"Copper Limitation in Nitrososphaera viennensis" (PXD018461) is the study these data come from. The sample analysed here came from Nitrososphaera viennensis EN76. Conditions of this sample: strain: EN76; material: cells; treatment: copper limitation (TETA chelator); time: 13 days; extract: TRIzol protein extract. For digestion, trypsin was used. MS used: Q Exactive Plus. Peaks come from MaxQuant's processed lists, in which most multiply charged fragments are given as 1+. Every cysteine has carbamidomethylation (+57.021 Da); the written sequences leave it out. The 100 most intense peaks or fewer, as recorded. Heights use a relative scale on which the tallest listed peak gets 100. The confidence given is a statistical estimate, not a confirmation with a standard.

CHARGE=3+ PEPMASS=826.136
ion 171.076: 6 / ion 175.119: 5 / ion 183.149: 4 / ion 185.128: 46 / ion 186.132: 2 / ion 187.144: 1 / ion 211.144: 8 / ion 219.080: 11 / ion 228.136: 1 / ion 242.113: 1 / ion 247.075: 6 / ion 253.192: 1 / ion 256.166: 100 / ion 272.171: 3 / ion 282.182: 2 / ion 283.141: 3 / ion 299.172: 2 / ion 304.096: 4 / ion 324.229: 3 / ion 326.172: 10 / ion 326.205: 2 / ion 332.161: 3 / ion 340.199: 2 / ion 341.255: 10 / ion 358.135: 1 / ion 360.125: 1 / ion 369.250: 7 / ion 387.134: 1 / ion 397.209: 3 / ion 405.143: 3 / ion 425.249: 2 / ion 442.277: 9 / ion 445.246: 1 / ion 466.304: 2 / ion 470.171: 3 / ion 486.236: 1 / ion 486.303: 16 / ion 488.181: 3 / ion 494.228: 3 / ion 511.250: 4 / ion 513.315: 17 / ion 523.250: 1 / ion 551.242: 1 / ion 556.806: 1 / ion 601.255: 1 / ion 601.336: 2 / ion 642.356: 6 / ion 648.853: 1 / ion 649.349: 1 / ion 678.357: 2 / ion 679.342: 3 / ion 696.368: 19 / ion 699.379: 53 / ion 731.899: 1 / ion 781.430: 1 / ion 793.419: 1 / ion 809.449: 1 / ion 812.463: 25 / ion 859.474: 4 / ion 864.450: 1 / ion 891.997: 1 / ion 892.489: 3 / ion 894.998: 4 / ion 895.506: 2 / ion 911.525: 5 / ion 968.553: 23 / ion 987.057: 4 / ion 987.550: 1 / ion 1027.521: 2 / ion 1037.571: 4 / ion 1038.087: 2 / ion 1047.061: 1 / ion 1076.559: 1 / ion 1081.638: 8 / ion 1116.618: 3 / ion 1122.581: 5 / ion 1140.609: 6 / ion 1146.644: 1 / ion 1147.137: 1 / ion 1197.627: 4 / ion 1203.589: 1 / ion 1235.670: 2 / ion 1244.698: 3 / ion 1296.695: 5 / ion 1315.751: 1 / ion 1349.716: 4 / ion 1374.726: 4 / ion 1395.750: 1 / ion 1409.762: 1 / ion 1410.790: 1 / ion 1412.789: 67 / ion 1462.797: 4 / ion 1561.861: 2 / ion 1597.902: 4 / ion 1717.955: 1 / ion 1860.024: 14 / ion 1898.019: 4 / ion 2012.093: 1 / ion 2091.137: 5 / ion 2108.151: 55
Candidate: ALALPLDANGKPAYIGVLGEAPVAR
Conf.: 99%
PTMs: none
Chemical formula: C113H186N30O32
Intensity explained: 72%
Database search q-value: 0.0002
Organism: Nitrososphaera viennensis
Order not fixed by the main ion series: A1-L2, A8-N9, G10-K11, P12-A13, P22-A24
Annotation: y1+ at 175.12, int LP-CO at 183.15, b2+ at 185.13, b2+ isotope at 186.13, int LP at 211.14, b3+ at 256.17, int ALP at 282.18, int LPL at 324.23, int PLD at 326.17, int PAY at 332.16, a4+ at 341.26, int DANG at 358.14, b4+ at 369.25, int PLDA at 397.21, y4-NH3+ at 425.25, y4+ at 442.28, int PAYI at 445.25, b5+ at 466.30, int PLDAN at 511.25, y5+ at 513.32, int PAYIGV at 601.34, y6+ at 642.36, y7+ at 699.38, y8+ at 812.46, y18++ at 892.00, y9+ at 911.53, y10+ at 968.55, y11+ at 1081.64, y23++ at 1146.64, y23++ isotope at 1147.14, y12+ at 1244.70, y14+ at 1412.79, y16+ at 1597.90, y19+ at 1898.02, y21-NH3+ at 2091.14, y21+ at 2108.15